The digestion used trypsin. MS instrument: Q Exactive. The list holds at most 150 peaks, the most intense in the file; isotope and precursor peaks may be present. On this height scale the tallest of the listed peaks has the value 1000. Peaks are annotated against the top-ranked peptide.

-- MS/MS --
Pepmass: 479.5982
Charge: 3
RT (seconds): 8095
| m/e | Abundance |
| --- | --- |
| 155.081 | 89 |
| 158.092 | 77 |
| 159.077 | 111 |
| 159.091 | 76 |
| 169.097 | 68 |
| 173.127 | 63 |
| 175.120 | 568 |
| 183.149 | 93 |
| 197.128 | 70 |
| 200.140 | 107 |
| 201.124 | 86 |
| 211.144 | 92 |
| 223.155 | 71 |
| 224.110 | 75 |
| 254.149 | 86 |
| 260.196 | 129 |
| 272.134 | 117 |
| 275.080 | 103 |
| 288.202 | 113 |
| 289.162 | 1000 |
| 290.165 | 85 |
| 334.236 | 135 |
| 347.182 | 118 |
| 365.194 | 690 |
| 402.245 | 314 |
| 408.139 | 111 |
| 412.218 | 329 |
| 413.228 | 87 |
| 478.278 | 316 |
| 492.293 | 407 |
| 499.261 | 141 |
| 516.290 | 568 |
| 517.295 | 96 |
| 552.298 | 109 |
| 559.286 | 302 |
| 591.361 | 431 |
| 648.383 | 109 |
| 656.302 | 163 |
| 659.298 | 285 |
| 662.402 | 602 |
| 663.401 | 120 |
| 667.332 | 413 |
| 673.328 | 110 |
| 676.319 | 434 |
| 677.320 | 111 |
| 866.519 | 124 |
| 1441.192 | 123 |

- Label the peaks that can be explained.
  175.120,y1+
289.162,y3+
402.245,y4+
516.290,y5+
676.319,y6+
365.194,b3+
591.361,b5+
662.402,b6+
158.092,y1-NH3+
272.134,y3-NH3+
499.261,y5-NH3+
659.298,y6-NH3+
347.182,b3-H2O+
200.140,a2+
275.080,internal-C(cam)N
290.165,y3+ iso1
517.295,y5+ iso1
663.401,b6+ iso1
677.320,y6+ iso1

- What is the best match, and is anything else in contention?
  - NLHIIAVC(cam)NIGGR | high

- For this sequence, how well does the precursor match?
  m/z (calc) = 479.5979; error = +0.7 ppm.

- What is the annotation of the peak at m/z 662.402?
  m/z 662.402 represents b6+, namely the first 6 residues (NLHIIA), charge 1+.